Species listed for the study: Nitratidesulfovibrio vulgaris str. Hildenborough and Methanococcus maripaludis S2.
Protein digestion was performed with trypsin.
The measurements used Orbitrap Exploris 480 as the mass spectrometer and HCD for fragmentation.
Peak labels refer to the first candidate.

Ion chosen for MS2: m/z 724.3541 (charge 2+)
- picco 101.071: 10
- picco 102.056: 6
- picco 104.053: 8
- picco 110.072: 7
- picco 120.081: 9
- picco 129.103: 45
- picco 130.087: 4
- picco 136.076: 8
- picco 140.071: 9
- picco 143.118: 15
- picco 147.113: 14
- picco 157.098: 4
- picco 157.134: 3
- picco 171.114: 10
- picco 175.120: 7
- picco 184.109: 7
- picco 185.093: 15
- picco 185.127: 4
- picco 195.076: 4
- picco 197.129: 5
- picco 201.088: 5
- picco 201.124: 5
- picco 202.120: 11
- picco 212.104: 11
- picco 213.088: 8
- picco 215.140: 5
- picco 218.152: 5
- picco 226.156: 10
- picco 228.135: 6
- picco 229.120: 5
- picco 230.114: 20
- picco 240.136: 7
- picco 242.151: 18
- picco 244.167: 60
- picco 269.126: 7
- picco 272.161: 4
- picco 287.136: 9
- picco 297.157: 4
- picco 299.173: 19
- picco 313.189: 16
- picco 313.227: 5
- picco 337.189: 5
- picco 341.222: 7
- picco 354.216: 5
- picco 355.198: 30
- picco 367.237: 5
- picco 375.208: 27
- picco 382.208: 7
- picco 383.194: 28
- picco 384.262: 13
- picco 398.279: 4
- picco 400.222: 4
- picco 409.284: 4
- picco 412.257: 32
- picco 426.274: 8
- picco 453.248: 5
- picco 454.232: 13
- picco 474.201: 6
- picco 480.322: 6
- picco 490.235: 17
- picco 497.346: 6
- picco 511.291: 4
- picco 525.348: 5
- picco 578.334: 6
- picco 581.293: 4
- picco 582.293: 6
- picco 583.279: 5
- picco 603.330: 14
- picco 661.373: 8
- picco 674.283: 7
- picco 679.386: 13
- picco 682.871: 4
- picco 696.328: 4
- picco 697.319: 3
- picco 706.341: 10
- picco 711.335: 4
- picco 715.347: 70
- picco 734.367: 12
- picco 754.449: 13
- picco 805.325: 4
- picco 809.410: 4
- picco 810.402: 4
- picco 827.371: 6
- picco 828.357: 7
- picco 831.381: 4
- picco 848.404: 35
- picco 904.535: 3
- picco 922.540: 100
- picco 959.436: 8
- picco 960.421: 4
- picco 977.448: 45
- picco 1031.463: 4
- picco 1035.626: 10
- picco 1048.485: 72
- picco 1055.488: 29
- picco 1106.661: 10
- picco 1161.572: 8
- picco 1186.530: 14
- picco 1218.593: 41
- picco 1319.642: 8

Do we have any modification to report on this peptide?
No modifications to list.

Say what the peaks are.
147.113: y1, 244.167: y2, 375.208: y3, 490.235: y4, 734.367: y6, 848.404: y7, 977.448: y8, 1048.485: y9, 1161.572: y10, 581.293: y10^2, 1218.593: y11, 1319.642: y12, 230.114: b2, 287.136: b3, 400.222: b4, 129.103: y1-H2O, 130.087: y1-NH3, 226.156: y2-H2O, 831.381: y7-NH3, 959.436: y8-H2O, 960.421: y8-NH3, 1031.463: y9-NH3, 212.104: b2-H2O, 213.088: b2-NH3, 269.126: b3-H2O, 382.208: b4-H2O, 383.194: b4-NH3, 453.248: b5-H2O, 454.232: b5-NH3, 582.293: b6-H2O, 583.279: b6-NH3, 696.328: b7-H2O, 697.319: b7-NH3, 827.371: b8-H2O, 828.357: b8-NH3, 1055.488: b10-H2O, 1186.530: b11-H2O, 101.071: a1, 202.120: a2, 715.347: prec-H2O^2, 201.088: internal AE, 201.124: internal LD-CO, 229.120: internal LD, 272.161: internal TGL, 474.201: internal NMLD, 102.056: imm E, 104.053: imm M

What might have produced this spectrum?
QTGLAENMLDMPK (99%)
Looks chimeric with: LGAVAIPAPAQLTPK/2 at m/z 723.94, with 171.114: b2, 242.151: b3, 341.222: b4, 412.257: b5, 754.449: y7, 922.540: y9, 1035.626: y10, 1106.661: y11